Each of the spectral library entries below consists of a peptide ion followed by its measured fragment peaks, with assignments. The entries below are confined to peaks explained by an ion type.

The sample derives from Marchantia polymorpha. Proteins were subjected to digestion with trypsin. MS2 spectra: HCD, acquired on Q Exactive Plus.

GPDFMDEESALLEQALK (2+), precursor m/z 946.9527
101.071 13 immonium Q
120.080 40 immonium F
127.086 27 a2
129.102 18 y1-H2O
130.086 11 y1-NH3
147.112 27 y1
155.081 29 b2
213.086 20 PD internal
260.195 16 y2
270.107 89 b3
331.233 19 y3
360.156 30 PDF internal
389.179 61 a4
417.172 34 b4
459.291 24 y4
520.222 15 a5
548.212 19 b5
588.336 35 y5
663.238 14 b6
701.416 33 y6
814.500 18 y7
885.537 31 y8
972.570 61 y9
1101.607 37 y10
1230.650 36 y11
1345.680 100 y12
1476.724 55 y13
Estimated confidence: near certain, 99%

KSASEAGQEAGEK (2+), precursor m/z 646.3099
101.071 6 immonium Q
101.108 10 a1
102.055 8 immonium E
129.102 100 y1-H2O
130.086 12 y1-NH3
147.113 23 y1
216.134 9 b2
258.145 5 y2-H2O
287.172 9 b3
333.177 14 y3
404.213 17 y4
485.230 8 b5-H2O
503.250 6 b5
533.256 7 y5
637.307 40 parent-H2O²⁺
637.801 34 parent-NH3²⁺
718.333 20 y7
789.367 21 y8
918.406 20 y9
1005.448 24 y10
1076.487 30 y11
1145.506 14 b12
1163.518 60 y12
Estimated confidence: near certain, 99%

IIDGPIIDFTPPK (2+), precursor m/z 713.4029
120.081 8 immonium F
129.102 5 y1-H2O
130.086 3 y1-NH3
147.112 6 y1
155.081 5 GP internal
183.149 6 PI-CO internal
199.180 100 a2
201.123 4 ID-CO internal
211.144 4 PI internal
227.175 26 b2
229.117 7 ID internal
244.165 8 y2
268.165 5 GPI internal
270.107 3 DGP internal
286.139 3 IDG internal
323.206 4 y3-H2O
341.217 69 y3
342.197 8 b3
383.192 5 IDGP internal
442.264 10 y4
468.281 3 a5
496.277 7 b5
514.295 7 y9²⁺
589.333 5 y5
704.361 14 y6
817.443 16 y7
930.536 4 y8
1027.582 17 y9
1084.599 25 y10
1181.619 5 y11-H2O
1199.628 73 y11
1312.723 6 y12
Estimated confidence: near certain, 99%

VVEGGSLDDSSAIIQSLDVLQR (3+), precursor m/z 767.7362
101.071 10 immonium Q
171.149 40 a2
175.118 25 y1
198.087 8 QS-H2O internal
199.144 36 b2
199.180 18 II-CO internal
216.097 13 QS internal
227.175 9 II internal
242.149 22 IQ internal
303.177 22 y2
311.169 9 IQS-H2O internal
328.185 14 b3
329.182 7 IQS internal
416.260 29 y3
470.762 17 y8-H2O²⁺
515.330 37 y4
630.357 55 y5
743.440 39 y6
830.471 100 y7
940.519 15 y8-H2O
941.510 28 y8-NH3
958.529 88 y8
1028.455 15 b11-H2O
1071.616 47 y9
1099.482 20 b12-H2O
1117.496 32 b12
1212.576 9 b13-H2O
1230.584 23 b13
Estimated confidence: near certain, 99%

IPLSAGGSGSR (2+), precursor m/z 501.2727
175.119 12 y1
183.149 63 a2
211.144 55 b2
298.176 11 PLS internal
324.227 4 b3
435.725 19 y10-H2O²⁺
444.729 86 y10²⁺
463.226 5 y5
520.246 30 y6
591.283 26 y7
678.315 100 y8
791.399 50 y9
888.451 20 y10
Estimated confidence: near certain, 99%